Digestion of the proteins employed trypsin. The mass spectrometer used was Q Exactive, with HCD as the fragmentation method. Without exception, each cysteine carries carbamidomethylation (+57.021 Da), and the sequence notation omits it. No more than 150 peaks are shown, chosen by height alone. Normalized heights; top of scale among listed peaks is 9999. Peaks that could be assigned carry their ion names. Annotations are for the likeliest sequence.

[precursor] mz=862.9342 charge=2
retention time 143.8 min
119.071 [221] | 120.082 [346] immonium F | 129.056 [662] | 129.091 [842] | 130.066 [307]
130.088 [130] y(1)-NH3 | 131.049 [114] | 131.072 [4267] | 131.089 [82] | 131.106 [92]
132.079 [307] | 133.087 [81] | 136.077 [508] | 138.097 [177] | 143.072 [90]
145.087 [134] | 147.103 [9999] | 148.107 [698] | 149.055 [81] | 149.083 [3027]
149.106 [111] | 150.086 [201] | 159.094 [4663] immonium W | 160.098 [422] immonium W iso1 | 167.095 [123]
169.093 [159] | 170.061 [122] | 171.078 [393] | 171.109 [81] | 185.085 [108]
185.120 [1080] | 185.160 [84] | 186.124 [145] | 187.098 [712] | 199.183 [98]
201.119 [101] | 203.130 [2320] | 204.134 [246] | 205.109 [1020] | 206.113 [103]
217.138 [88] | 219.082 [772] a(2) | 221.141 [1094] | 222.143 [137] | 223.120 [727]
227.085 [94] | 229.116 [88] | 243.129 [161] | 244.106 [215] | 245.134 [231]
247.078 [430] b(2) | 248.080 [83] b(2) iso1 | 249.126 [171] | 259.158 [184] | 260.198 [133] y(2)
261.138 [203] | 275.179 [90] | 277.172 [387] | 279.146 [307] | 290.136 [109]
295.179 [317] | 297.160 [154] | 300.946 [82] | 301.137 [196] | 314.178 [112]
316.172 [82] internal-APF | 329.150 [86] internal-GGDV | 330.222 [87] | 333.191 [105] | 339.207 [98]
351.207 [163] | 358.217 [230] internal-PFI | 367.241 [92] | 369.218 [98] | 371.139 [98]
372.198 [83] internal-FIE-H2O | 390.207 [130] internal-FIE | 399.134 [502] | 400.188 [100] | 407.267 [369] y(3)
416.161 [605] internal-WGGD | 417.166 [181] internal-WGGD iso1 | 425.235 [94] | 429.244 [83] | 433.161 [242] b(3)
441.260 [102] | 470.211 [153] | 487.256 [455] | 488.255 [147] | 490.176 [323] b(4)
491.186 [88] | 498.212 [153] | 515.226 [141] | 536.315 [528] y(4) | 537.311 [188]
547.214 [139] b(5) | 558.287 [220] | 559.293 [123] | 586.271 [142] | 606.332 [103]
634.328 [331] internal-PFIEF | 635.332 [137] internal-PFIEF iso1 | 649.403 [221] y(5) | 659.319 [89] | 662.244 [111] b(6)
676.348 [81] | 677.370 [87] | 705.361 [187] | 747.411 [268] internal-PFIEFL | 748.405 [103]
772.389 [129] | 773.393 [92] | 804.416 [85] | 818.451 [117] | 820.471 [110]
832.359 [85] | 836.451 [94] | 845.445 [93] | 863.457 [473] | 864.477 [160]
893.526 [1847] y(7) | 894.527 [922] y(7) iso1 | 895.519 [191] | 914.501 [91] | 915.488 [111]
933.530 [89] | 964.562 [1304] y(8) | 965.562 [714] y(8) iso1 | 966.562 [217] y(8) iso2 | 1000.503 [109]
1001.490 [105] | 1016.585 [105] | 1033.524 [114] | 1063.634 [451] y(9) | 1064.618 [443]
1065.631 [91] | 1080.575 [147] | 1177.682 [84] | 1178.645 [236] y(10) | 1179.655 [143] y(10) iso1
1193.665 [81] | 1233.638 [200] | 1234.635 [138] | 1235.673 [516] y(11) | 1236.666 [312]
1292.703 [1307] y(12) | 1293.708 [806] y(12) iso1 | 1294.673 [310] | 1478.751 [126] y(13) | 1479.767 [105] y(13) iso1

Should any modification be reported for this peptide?
None to report.

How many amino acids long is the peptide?
The peptide is 15 residues long.

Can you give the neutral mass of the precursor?
1723.854 Da, obtained as 2 × (m/z − 1.00728).

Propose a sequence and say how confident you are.
DMWGGDVAPFIEFLK
Match probability: 99%